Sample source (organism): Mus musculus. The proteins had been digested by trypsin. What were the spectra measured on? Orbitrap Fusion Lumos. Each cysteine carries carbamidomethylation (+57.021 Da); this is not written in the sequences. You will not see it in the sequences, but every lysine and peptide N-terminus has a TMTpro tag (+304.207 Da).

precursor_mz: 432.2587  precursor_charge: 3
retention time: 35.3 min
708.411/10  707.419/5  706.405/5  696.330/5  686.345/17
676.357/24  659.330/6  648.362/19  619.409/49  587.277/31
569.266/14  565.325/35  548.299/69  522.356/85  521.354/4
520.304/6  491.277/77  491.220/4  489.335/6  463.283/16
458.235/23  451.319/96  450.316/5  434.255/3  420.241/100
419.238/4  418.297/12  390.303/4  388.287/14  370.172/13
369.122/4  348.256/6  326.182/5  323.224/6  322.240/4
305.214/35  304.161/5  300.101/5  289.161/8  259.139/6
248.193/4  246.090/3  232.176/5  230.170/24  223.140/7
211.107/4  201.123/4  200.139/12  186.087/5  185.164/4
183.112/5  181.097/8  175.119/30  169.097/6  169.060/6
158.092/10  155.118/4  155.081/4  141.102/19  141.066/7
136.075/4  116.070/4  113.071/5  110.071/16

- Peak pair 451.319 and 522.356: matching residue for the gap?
  The interval measures 71.037 and matches alanine (A), residue mass 71.037.

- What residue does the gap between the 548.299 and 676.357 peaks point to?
  That is a gap of 128.058, so it matches glutamine (Q) (residue mass 128.059).

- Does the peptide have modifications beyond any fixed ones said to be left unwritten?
  No reportable modification.

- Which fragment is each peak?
  - 141.102: internal-PA-CO
- 158.092: internal-GQ-CO
- 169.097: internal-PA
- 186.087: internal-GQ
- 305.214: whole tag
- 420.241: b1
- 451.319: y1
- 463.283: a2
- 491.277: b2
- 520.304: a3
- 522.356: y2
- 548.299: b3
- 619.409: y3
- 648.362: a4
- 659.330: b4-NH3
- 676.357: b4

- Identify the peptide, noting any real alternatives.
  * DAGQPAK (0.99)

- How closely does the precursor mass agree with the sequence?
  With a calculated m/z of 432.2585, the error comes to +0.4 ppm.

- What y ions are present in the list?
  y1, y2 and y3.

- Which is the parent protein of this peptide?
  Ribosome biogenesis protein BRX1 homolog (Brix1, Q9DCA5), residues 25 to 31.